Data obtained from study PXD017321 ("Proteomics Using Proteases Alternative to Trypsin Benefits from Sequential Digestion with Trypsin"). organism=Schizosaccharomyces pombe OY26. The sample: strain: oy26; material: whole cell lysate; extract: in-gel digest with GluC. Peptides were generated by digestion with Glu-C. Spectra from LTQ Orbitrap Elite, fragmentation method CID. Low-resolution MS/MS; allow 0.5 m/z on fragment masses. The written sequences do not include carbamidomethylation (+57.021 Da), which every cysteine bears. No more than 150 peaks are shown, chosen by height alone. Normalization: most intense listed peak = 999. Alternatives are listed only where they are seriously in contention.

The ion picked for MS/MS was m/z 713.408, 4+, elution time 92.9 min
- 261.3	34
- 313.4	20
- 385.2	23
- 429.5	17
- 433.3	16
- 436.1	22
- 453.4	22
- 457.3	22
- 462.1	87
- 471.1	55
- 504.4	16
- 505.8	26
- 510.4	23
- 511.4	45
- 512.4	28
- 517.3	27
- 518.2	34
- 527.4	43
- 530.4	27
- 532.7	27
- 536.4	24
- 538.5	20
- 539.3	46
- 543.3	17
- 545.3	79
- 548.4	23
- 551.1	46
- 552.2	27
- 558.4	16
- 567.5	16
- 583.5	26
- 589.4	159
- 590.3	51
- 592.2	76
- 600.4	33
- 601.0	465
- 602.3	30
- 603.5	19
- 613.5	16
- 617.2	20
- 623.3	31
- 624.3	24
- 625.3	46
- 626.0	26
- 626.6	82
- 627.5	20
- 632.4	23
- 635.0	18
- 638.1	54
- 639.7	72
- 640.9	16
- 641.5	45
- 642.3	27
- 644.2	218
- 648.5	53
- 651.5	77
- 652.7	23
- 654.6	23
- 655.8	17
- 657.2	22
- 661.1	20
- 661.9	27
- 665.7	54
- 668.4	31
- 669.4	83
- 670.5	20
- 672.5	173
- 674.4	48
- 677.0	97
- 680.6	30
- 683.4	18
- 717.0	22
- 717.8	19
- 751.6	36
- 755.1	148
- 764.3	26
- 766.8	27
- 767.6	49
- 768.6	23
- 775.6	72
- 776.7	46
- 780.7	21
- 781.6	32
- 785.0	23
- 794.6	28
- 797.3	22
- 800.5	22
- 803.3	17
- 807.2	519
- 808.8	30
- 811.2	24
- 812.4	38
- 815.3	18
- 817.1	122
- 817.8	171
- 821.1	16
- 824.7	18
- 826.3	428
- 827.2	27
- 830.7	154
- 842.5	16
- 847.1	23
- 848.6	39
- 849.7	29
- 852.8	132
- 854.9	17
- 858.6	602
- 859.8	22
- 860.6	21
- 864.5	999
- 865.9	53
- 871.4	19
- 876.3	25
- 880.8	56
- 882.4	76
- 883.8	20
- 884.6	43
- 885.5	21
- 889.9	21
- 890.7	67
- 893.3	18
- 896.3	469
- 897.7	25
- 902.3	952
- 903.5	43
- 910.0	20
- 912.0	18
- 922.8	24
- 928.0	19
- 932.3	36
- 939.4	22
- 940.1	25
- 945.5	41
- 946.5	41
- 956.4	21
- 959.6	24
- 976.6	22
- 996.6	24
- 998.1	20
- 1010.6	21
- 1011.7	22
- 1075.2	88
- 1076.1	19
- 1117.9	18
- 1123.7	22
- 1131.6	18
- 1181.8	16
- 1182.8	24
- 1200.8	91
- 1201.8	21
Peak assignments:
y2 +IE 261.3
y5 +RAT 589.4
y7 +QI 830.7
y8 +E 959.6
y11 +PGS 1200.8
y11²⁺ 601.0
b7 641.5
b13²⁺ 669.4
b16²⁺ +LVT 826.3
b21²⁺ 1075.2
b22³⁺ +I 755.1
b23³⁺ +R 807.2
b25³⁺ +AT 864.5
b26³⁺ +I 902.3
b16-H2O²⁺ 817.1
y5 isotope 590.3
y11 isotope 1201.8
Best hit: QAISAGLKPKVPFLVTPGSEQIRATIE
Match probability: 99%
Molecular formula: C129H216N34O38; Calculated monoisotopic mass: 2849.6015 Da; Bond coverage: 10 of 26; Protein's organism: Schizosaccharomyces pombe